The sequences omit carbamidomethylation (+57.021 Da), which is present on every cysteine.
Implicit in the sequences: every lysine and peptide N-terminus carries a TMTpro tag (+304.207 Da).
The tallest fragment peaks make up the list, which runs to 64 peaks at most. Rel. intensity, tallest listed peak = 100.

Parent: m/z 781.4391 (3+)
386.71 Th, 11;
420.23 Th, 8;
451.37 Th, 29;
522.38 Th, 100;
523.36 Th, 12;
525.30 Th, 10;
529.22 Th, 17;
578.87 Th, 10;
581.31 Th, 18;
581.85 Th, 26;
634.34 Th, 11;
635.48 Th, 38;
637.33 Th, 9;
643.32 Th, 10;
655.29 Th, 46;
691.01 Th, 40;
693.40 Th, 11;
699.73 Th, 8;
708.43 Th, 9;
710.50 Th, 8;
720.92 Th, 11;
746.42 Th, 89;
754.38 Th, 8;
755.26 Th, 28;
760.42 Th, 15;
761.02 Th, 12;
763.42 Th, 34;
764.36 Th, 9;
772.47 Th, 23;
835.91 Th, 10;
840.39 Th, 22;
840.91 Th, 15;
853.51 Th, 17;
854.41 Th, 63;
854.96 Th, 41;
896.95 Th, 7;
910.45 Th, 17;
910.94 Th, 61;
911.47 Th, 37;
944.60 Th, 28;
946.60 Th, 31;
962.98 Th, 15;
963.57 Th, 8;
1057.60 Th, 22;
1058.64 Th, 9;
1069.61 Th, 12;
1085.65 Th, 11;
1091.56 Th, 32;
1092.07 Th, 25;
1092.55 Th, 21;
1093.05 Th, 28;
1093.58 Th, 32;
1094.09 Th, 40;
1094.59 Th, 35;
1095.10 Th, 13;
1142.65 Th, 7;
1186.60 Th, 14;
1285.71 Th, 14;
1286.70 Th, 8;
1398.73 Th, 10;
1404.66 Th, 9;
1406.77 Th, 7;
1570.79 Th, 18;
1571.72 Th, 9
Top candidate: LYSNAGFEVLGDHIAK, 0.99
Mods: only the fixed ones | Elemental formula: C95[13C]14H170N22[15N]4O30 | Calculated monoisotopic mass: 2341.2927 Da | Precursor error: +1.2 ppm | Bonds covered: 10 of 15 | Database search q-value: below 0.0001 | Neutral mass: 2341.295 Da | Order taken from the database: S3-A5, F7-E8, V9-L10, G11-D12
Marked peaks: 451.37 y1, 522.38 y2, 635.48 y3, 772.47 y4, 944.60 y6, 578.87 y8²⁺, 962.98 y15²⁺, 581.31 b2, 853.51 b5, 910.45 b6, 1186.60 b8, 1398.73 b10, 1570.79 b12, 854.41 b13²⁺, 910.94 b14²⁺, 946.60 b15²⁺, 691.01 b10-H2O²⁺, 386.71 y4²⁺ or y8³⁺, 634.34 b9-H2O²⁺ or y9-H2O²⁺, 643.32 y9²⁺ or b9²⁺, 1057.60 b7 or y7, 1285.71 b9 or y9, 523.36 y2 iso1, 1571.72 b12 iso1

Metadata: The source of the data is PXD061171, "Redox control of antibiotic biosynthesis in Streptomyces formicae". The specimen is from Streptomyces formicae. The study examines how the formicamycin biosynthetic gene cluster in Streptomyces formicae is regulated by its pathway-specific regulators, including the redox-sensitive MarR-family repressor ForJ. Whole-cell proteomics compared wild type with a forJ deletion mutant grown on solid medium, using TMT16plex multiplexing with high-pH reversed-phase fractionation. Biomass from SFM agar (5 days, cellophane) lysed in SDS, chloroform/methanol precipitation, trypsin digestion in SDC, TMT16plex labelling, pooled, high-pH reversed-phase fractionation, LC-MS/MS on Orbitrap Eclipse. Recorded for this sample: material: whole-cell biomass; medium: SFM agar; time: 5 days growth. Protease used: trypsin. Mass spectrometer: Orbitrap Eclipse. Fragmentation method: CID. Fragments were measured at unit resolution, so match them within 0.5 m/z.